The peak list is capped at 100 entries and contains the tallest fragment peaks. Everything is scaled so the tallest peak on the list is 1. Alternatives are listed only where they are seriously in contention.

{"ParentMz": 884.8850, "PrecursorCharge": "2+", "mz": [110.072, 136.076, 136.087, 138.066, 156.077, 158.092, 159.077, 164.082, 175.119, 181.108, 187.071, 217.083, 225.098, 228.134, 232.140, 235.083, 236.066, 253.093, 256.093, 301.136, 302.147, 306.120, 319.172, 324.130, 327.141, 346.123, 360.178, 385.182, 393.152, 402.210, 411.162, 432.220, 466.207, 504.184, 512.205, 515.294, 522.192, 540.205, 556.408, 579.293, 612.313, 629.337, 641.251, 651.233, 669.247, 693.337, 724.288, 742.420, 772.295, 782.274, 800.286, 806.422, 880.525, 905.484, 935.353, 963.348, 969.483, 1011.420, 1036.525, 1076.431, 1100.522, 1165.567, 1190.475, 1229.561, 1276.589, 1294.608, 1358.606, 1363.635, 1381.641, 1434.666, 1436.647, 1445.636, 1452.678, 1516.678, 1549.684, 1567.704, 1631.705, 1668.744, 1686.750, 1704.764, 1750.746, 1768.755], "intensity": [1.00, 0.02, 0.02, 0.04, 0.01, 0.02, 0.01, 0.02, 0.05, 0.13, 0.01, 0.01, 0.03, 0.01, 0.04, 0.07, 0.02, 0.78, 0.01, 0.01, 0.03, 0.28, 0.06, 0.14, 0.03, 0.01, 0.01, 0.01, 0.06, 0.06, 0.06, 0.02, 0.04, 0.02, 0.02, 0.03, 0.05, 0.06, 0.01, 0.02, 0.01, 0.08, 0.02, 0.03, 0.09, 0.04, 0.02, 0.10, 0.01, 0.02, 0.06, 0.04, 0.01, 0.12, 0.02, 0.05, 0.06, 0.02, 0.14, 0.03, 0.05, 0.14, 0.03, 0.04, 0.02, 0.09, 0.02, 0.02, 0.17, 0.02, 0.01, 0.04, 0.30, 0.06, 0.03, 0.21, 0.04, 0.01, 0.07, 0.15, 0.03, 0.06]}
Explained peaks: 110.072 imm. H; 136.076 imm. Y; 158.092 y1-NH3+; 159.077 internal-AS; 175.119 y1+; 187.071 internal-DA; 217.083 internal-SE; 225.098 a2+; 228.134 internal-LN; 232.140 y2+; 235.083 b2-H2O+; 253.093 b2+; 302.147 y3-NH3+; 306.120 b3-H2O+; 319.172 y3+; 324.130 b3+; 346.123 internal-SEE; 393.152 b4-H2O+; 402.210 y4-CH4SO+; 411.162 b4+; 466.207 y4+; 515.294 y5-CH4SO+; 522.192 b5-H2O+; 540.205 b5+; 579.293 y5+; 629.337 y6-CH4SO+; 641.251 a6+; 651.233 b6-H2O+; 669.247 b6+; 693.337 y6+; 742.420 y7-CH4SO+; 772.295 a7+; 782.274 b7-H2O+; 800.286 b7+; 806.422 y7+; 905.484 y8-CH4SO+; 935.353 a8+; 963.348 b8+; 969.483 y8+; 1036.525 y9-CH4SO+; 1076.431 b9+; 1100.522 y9+; 1165.567 y10-CH4SO+; 1190.475 b10+; 1229.561 y10+; 1294.608 y11-CH4SO+; 1358.606 y11+; 1381.641 y12-CH4SO+; 1445.636 y12+; 1452.678 y13-CH4SO+; 1516.678 y13+; 1567.704 y14-CH4SO+; 1631.705 y14+; 1768.755 parent+
Peptide candidates: {"HDASEEMYLNIM(ox)SGR": "secure, 99%"}
Mods: oxidation on M12
Elemental formula: C72H113N21O27S2
Intensity explained: 86%
Stretches of unproven order: none

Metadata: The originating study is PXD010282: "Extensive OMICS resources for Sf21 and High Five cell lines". Species in the dataset: Spodoptera frugiperda and Trichoplusia ni. The sample: strain: Sf21; material: cells; extract: tryptic peptides, high pH reversed-phase prefractionated; method: MaxQuant Andromeda peak list, HCD FTMS. Proteolytic enzyme: trypsin. Peaks come from MaxQuant's processed lists, in which most multiply charged fragments are given as 1+.